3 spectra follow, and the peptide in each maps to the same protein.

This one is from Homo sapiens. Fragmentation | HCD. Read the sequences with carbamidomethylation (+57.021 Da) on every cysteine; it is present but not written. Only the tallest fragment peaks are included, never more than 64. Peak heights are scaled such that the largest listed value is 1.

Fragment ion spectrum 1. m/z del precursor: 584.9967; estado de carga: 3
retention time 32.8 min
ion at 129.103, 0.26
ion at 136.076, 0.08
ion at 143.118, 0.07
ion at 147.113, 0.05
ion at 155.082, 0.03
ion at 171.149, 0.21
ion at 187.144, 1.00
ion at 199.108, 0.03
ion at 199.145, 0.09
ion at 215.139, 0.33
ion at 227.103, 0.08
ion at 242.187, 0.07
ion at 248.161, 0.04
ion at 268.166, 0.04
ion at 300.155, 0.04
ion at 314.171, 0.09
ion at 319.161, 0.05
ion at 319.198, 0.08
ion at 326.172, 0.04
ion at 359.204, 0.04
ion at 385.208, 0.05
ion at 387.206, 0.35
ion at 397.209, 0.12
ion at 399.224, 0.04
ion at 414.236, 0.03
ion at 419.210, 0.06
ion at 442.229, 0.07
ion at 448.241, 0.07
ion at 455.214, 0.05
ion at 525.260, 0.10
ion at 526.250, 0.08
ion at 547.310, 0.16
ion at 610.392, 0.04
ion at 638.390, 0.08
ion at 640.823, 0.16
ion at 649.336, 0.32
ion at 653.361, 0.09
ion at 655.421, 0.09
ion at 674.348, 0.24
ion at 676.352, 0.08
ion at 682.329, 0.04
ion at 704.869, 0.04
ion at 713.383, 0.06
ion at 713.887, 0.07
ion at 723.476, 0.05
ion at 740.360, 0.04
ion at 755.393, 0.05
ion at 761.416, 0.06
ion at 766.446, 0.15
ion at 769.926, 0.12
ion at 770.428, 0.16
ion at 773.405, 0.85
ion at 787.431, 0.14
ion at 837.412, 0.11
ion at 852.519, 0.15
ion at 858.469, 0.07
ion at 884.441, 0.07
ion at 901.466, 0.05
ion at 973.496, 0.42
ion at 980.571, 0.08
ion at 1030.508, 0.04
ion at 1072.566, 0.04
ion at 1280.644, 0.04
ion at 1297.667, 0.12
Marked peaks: 187.144 -> a2, 773.405 -> y7, 387.206 -> y7^2, 215.139 -> b2, 649.336 -> y12^2, 129.103 -> y1-H2O, 770.428 -> y14^2 isotope, 547.310 -> y5, 640.823 -> y12-NH3^2, 852.519 -> b8, 769.926 -> y14^2, 1297.667 -> y12, 397.209 -> internal PGLE, 227.103 -> internal PE, 676.352 -> y6, 980.571 -> b9, 319.198 -> y3, 526.250 -> internal PEVEA, 448.241 -> y4, 713.887 -> y13^2 isotope, 242.187 -> internal LK, 442.229 -> y8-H2O^2, 884.441 -> y8-NH3, 761.416 -> y14-NH3^2, 713.383 -> y13^2, 723.476 -> b7, 755.393 -> y7-H2O, 455.214 -> internal PEVE, 901.466 -> y8, 147.113 -> y1, 248.161 -> y2, 326.172 -> internal PEV, 704.869 -> y13-NH3^2, 1280.644 -> y12-NH3, 268.166 -> internal PGL, 610.392 -> b6, 1030.508 -> y9, 300.155 -> internal GLE, 155.082 -> internal PG, 199.108 -> internal PE-CO
Sequences that fit: {"TLLKPGLEQPEVEATK": "confident"}

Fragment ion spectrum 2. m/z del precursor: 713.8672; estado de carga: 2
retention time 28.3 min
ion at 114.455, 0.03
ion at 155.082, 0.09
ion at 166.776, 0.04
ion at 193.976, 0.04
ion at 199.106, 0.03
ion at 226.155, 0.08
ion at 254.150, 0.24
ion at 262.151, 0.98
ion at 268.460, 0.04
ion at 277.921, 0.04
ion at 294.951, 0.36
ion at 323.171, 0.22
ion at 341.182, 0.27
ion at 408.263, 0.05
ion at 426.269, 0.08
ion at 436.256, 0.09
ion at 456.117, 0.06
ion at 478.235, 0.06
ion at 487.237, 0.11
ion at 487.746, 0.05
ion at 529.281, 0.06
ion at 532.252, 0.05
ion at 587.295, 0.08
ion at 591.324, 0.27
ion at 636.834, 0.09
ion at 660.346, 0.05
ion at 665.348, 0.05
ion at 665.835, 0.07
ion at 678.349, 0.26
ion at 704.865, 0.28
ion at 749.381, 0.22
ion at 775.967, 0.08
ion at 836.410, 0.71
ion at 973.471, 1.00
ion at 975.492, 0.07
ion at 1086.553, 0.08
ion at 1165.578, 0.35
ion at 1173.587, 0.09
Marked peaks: 973.471 -> y9, 262.151 -> y2, 836.410 -> y8, 1165.578 -> b12, 704.865 -> prec-H2O^2, 591.324 -> b6, 341.182 -> b4, 678.349 -> b7, 254.150 -> b3, 323.171 -> b4-H2O, 487.237 -> y9^2, 636.834 -> y12^2, 155.082 -> b2, 436.256 -> b5-H2O, 1173.587 -> y11, 1086.553 -> y10, 587.295 -> y11^2, 226.155 -> a3, 478.235 -> y9-H2O^2, 660.346 -> b7-H2O, 665.348 -> y13^2
Sequences that fit: {"PGVSIHSATSLDSR": "confident"}

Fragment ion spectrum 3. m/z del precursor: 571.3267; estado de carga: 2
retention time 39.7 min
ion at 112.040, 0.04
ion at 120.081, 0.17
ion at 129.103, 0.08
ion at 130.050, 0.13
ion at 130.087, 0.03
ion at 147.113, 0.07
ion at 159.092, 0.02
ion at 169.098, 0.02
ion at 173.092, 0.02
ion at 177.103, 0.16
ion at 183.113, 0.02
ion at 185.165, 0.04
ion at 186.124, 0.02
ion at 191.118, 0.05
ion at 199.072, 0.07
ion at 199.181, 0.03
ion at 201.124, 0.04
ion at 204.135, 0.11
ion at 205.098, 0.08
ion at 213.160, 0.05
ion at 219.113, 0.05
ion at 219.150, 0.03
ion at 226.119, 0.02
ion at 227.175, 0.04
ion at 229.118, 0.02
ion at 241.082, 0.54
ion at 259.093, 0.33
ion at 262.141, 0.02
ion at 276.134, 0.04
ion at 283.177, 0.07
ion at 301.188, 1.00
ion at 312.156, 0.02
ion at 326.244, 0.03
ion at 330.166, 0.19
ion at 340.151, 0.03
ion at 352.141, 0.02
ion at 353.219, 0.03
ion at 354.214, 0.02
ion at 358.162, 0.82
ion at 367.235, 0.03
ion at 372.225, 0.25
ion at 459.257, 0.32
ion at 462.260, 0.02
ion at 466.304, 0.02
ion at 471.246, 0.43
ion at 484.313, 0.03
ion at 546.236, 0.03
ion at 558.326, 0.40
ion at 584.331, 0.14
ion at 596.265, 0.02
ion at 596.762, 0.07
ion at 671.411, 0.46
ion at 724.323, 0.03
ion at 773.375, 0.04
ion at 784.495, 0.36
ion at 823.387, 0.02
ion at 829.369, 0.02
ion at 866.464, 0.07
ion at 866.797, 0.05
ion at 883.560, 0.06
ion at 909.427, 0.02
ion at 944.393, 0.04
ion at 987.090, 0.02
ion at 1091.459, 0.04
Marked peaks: 301.188 -> y3, 358.162 -> b3, 241.082 -> b2-H2O, 671.411 -> y7, 471.246 -> b4, 558.326 -> y6, 784.495 -> y8, 259.093 -> b2, 459.257 -> y5, 372.225 -> y4, 330.166 -> a3, 584.331 -> b5, 130.050 -> b1, 204.135 -> y2, 129.103 -> y1-H2O, 147.113 -> y1, 283.177 -> y3-H2O, 883.560 -> y9, 213.160 -> internal VL, 185.165 -> internal VL-CO, 201.124 -> internal EV-CO, 227.175 -> internal LL, 340.151 -> b3-H2O, 130.087 -> y1-NH3, 199.181 -> internal LL-CO, 326.244 -> internal VLL, 186.124 -> y2-H2O, 229.118 -> internal EV, 169.098 -> internal AP, 354.214 -> y4-H2O, 226.119 -> internal APG
Sequences that fit: {"(ac)-SEVLLVSAPGK": "confident"}

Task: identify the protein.
Mevalonate kinase (MVK, Q03426).

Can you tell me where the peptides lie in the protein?
SEVLLVSAPGK (3-13), TLLKPGLEQPEVEATK (342-357), PGVSIHSATSLDSR (375-388).

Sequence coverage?
41 of its 396 residues (10%).